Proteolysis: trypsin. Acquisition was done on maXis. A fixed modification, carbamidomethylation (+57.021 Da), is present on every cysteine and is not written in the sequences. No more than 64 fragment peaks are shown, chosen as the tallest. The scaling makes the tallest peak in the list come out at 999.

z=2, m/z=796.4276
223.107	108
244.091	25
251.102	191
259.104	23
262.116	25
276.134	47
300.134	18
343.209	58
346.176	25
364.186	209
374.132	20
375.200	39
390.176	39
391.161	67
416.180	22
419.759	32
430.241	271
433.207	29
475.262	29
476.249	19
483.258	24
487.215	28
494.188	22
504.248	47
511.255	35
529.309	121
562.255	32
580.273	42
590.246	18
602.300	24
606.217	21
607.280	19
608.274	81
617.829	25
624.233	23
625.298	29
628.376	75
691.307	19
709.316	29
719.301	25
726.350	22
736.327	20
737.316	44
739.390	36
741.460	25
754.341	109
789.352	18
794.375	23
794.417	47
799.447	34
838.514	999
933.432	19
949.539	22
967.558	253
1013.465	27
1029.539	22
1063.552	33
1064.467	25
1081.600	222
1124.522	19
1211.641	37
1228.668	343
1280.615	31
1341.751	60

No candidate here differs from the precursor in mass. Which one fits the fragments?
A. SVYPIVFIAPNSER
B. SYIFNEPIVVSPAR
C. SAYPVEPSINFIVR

(B)
Counting the matched b and y ions gives 1 for A, 17 for B and 0 for C.

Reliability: 99%
Annotated peaks:
* 838.514 = y8
* 1228.668 = y11
* 430.241 = y4
* 967.558 = y9
* 1081.600 = y10
* 364.186 = b3
* 251.102 = b2
* 529.309 = y5
* 754.341 = b6
* 223.107 = a2
* 608.274 = b5-NH3
* 628.376 = y6
* 391.161 = internal FNE
* 1341.751 = y12
* 343.209 = y3
* 504.248 = internal IFNE
* 737.316 = b6-NH3
* 375.200 = internal IFN
* 1211.641 = y11-NH3
* 511.255 = b4
* 1063.552 = b9
* 419.759 = y8++
* 625.298 = b5
* 346.176 = b3-H2O
* 244.091 = internal NE
* 262.116 = internal FN
* 741.460 = y7
* 483.258 = a4
* 726.350 = a6
* 949.539 = y9-H2O
* 736.327 = b6-H2O